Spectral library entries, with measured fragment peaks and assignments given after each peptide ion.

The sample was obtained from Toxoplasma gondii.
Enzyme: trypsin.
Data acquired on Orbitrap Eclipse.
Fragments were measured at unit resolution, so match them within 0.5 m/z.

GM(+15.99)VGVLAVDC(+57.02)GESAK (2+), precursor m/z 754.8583
[
110.11 : 18
129.08 : 22
147.15 : 24 [y(1)]
175.18 : 17
185.12 : 17
187.20 : 18 [b(2)-H2O]
199.12 : 18
205.07 : 56 [b(2)]
304.21 : 25 [b(3)]
315.34 : 36
338.20 : 19
361.17 : 24 [b(4)]
372.20 : 17
396.30 : 24
424.33 : 18 [y(8)-H2O^2]
432.32 : 25 [a(5)]
440.35 : 18
466.21 : 35
509.36 : 18
510.23 : 16
523.15 : 41
539.32 : 20
545.25 : 19
546.20 : 19
553.31 : 18
617.24 : 28
623.20 : 17
627.84 : 54
644.60 : 21
647.43 : 18
651.35 : 35 [y(6)]
655.74 : 16
665.69 : 21
674.60 : 16
687.60 : 21
690.08 : 93
691.00 : 34
704.40 : 17
706.15 : 64
707.50 : 20
709.50 : 25
710.50 : 27
711.59 : 16
722.27 : 69
723.06 : 100
728.40 : 17
737.37 : 23
745.70 : 60 [precursor-H2O^2]
746.46 : 36
749.88 : 23
766.34 : 46 [y(7)]
835.65 : 29
865.48 : 55 [y(8)]
936.55 : 74 [y(9)]
937.53 : 22 [y(9)+i]
1049.61 : 96 [y(10)]
1050.65 : 40 [y(10)+i]
1065.65 : 29
1136.69 : 33
1137.70 : 19
1148.78 : 19 [y(11)]
1205.75 : 34 [y(12)]
1206.73 : 33
1304.77 : 17 [y(13)]
]
Chance of being right: 0.99

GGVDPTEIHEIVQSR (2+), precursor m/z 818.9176
[
110.10 : 22 [imm. H]
120.03 : 12
136.07 : 62
175.20 : 33 [y(1)]
226.15 : 20
244.18 : 9 [y(2)-H2O]
336.17 : 46
337.12 : 10
355.16 : 15
387.33 : 15
488.39 : 15
489.37 : 15 [y(4)]
520.32 : 43
528.85 : 22
538.02 : 54
559.41 : 18
564.29 : 10
586.29 : 14
587.01 : 13
595.51 : 53
602.27 : 11 [y(5)]
607.28 : 26
642.99 : 15
646.03 : 22
651.98 : 44
655.11 : 71 [y(11)^2]
656.12 : 23
673.35 : 18
674.25 : 11
701.38 : 21
712.35 : 11 [y(12)^2]
713.33 : 10
722.55 : 29
723.55 : 10
731.51 : 9 [y(6)]
733.63 : 23
753.05 : 10
762.08 : 69 [y(13)^2]
788.52 : 22
801.69 : 22
802.54 : 11
810.37 : 63 [precursor-H2O^2]
811.09 : 69
821.08 : 20
822.40 : 10
850.62 : 41
851.61 : 12
868.59 : 38 [y(7)]
869.62 : 13 [y(7)+i]
870.59 : 16
916.54 : 10
937.67 : 100
938.68 : 31
1017.63 : 11 [b(10)-H2O]
1018.65 : 11
1074.72 : 59
1075.73 : 21
1079.59 : 11
1171.71 : 9
1189.77 : 73
1190.71 : 34
1302.88 : 17
1308.84 : 11 [y(11)]
1309.81 : 10 [y(11)+i]
]
Chance of being right: 0.99

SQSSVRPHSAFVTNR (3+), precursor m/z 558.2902
[
105.07 : 10
110.06 : 2 [imm. H]
146.09 : 2
155.05 : 2
173.12 : 2
175.13 : 5 [y(1)]
181.09 : 6
199.11 : 4 [b(2)-NH3]
215.14 : 3
216.12 : 12 [b(2)]
390.30 : 3
406.23 : 7
431.54 : 2
440.45 : 2
449.75 : 11
454.19 : 2
457.98 : 2
464.76 : 2
468.70 : 4
469.57 : 2
472.31 : 5
474.99 : 2
477.29 : 7
489.39 : 4
515.02 : 4 [y(9)^2]
517.68 : 5
523.59 : 9
535.01 : 3
536.66 : 2
537.29 : 2
538.29 : 3
540.75 : 9
542.43 : 2
546.76 : 6
549.12 : 9
549.78 : 4
552.65 : 9 [precursor-H2O^3]
560.43 : 3
585.33 : 5
593.00 : 6
598.44 : 5
636.46 : 5 [y(5)]
642.67 : 7
677.79 : 4
686.12 : 17 [y(12)^2]
687.06 : 9
707.46 : 6 [y(6)]
708.45 : 3 [y(6)+i]
711.82 : 3
714.50 : 4
720.88 : 16
721.93 : 2
729.67 : 100 [y(13)^2]
730.51 : 13
731.44 : 2
736.53 : 2
776.17 : 4
785.14 : 14
786.14 : 3
794.53 : 7 [y(7)]
795.55 : 2 [y(7)+i]
811.47 : 10
1028.63 : 4 [y(9)]
1075.64 : 3
]
Chance of being right: 0.99

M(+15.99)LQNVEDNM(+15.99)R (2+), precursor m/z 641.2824
[
101.18 : 22
169.20 : 28
175.18 : 7 [y(1)]
197.25 : 7
233.22 : 100 [a(2)]
234.20 : 10
243.22 : 8 [b(2)-H2O]
261.23 : 27 [b(2)]
280.19 : 8
297.26 : 10
325.25 : 22
372.33 : 16 [b(3)-NH3]
389.32 : 36 [b(3)]
390.36 : 9 [b(3)+i]
436.26 : 22 [y(3)]
470.48 : 9
487.33 : 13
502.49 : 22 [y(8)-H2O^2]
503.35 : 14 [b(4)]
504.33 : 7
511.41 : 6 [y(8)^2]
540.75 : 6
551.35 : 26 [y(4)]
552.37 : 8 [y(4)+i]
568.67 : 11
569.45 : 7
573.01 : 19
574.33 : 6 [a(5)]
577.61 : 12
600.74 : 15
601.38 : 7
602.38 : 15 [b(5)]
609.27 : 12
610.00 : 10
616.38 : 37
617.39 : 10
623.49 : 7
633.10 : 11
662.35 : 8 [y(5)-H2O]
680.40 : 70 [y(5)]
681.36 : 20 [y(5)+i]
690.38 : 6
715.45 : 19
716.45 : 7
779.48 : 28 [y(6)]
780.47 : 11 [y(6)+i]
829.51 : 48 [b(7)-NH3]
830.51 : 19 [b(7)-NH3+i]
876.52 : 8 [y(7)-NH3]
893.52 : 58 [y(7)]
894.51 : 24 [y(7)+i]
940.55 : 18
941.54 : 8
957.59 : 35
958.55 : 18
1003.66 : 7 [y(8)-H2O]
1004.56 : 19 [y(8)-NH3]
1005.55 : 9 [y(8)-NH3+i]
1021.56 : 37 [y(8)]
1022.54 : 18 [y(8)+i]
1081.66 : 8
1144.67 : 9
1145.65 : 15
1146.62 : 7
]
Chance of being right: 0.99

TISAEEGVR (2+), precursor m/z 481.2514
[
84.03 : 3
86.07 : 7 [imm. L/I]
100.98 : 6
110.09 : 1
129.09 : 3
130.04 : 2
131.04 : 1
142.18 : 3
143.18 : 2
147.08 : 3
159.07 : 2
169.22 : 1
175.18 : 4 [y(1)]
186.53 : 1
187.16 : 89 [a(2)]
188.12 : 8
201.15 : 1
215.17 : 13 [b(2)]
260.15 : 1
274.14 : 1
284.23 : 2
302.10 : 2
331.28 : 5 [y(3)]
415.30 : 1
422.02 : 1
436.33 : 1
456.26 : 1
460.28 : 6 [y(4)]
461.38 : 2 [y(4)+i]
472.55 : 4
474.24 : 1
572.36 : 1
573.28 : 1
589.40 : 7 [y(5)]
590.42 : 2 [y(5)+i]
601.47 : 2
602.39 : 5
603.47 : 1
660.43 : 10 [y(6)]
661.40 : 3 [y(6)+i]
687.43 : 1
700.52 : 2
701.43 : 3
702.47 : 1
729.54 : 3 [y(7)-H2O]
730.42 : 2
747.46 : 100 [y(7)]
748.47 : 34 [y(7)+i]
749.12 : 3
749.86 : 1
757.43 : 1
786.54 : 2
814.49 : 2
860.55 : 1
]
Chance of being right: 0.99

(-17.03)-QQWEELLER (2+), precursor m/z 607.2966
[
86.07 : 35 [imm. L/I]
120.02 : 24
129.05 : 24
130.00 : 27
136.05 : 18
147.13 : 12
157.13 : 8 [y(1)-H2O]
159.13 : 100 [imm. W]
160.09 : 9
169.21 : 12
170.06 : 10
175.13 : 38 [y(1)]
185.13 : 29
187.16 : 19
240.16 : 18 [b(2)]
259.06 : 10
288.22 : 11
292.13 : 10
298.13 : 14
299.20 : 17
304.24 : 34 [y(2)]
316.14 : 21
331.17 : 10
381.19 : 9
398.23 : 9 [a(3)]
409.24 : 17 [b(3)-NH3]
417.30 : 46 [y(3)]
418.22 : 13 [y(3)+i]
426.22 : 26 [b(3)]
427.19 : 18
428.33 : 11
445.24 : 15
479.42 : 22
500.59 : 13
501.46 : 39
528.37 : 9
530.36 : 56 [y(4)]
531.47 : 18 [y(4)+i]
555.22 : 19 [b(4)]
556.40 : 9 [b(4)+i]
558.47 : 11
587.49 : 9
589.35 : 13
597.79 : 10
598.92 : 12
602.84 : 9
619.49 : 11
621.28 : 9
629.37 : 16
630.34 : 9
637.34 : 8
659.45 : 76 [y(5)]
660.43 : 25 [y(5)+i]
684.05 : 11
698.20 : 9
752.52 : 10
770.54 : 19
788.56 : 70 [y(6)]
789.47 : 23 [y(6)+i]
817.58 : 8
904.64 : 14
974.58 : 36 [y(7)]
975.65 : 13 [y(7)+i]
1001.69 : 13
]
Chance of being right: 0.99